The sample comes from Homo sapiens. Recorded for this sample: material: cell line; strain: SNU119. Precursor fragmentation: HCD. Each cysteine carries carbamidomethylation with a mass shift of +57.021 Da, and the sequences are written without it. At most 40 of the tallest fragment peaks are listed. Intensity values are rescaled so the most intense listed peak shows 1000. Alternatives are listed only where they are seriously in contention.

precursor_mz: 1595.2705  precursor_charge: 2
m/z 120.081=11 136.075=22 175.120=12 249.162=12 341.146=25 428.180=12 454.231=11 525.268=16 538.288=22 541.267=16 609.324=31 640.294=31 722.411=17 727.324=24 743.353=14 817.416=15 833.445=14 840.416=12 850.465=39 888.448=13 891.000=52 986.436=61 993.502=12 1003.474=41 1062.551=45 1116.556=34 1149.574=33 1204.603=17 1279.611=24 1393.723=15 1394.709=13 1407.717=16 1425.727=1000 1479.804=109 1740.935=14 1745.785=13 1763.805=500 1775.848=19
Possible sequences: {"(carb)-GKYDLDFKSPDDPSRYISPDQLADLYK": "fairly confident"}
Calculated mass: 3188.5302 Da | Explained intensity: 56% | Bonds covered: 7 of 26 | Protein: Alpha-enolase (ENO1, P06733) | Protein's organism: Homo sapiens | Precursor neutral mass: 3188.526 Da
Assignments:
120.081,Imm-F
136.075,Imm-Y
341.146,internal-PDQ
428.180,internal-SPDQ
454.231,internal-PDQL
525.268,internal-PDQLA
538.288,y(4)+
609.324,y(5)+
640.294,internal-PDQLAD
722.411,y(6)+
833.445,y(7)-NH3+
850.465,y(7)+
1062.551,y(9)+
1149.574,y(10)+
1407.717,y(12)-H2O+
1425.727,y(12)+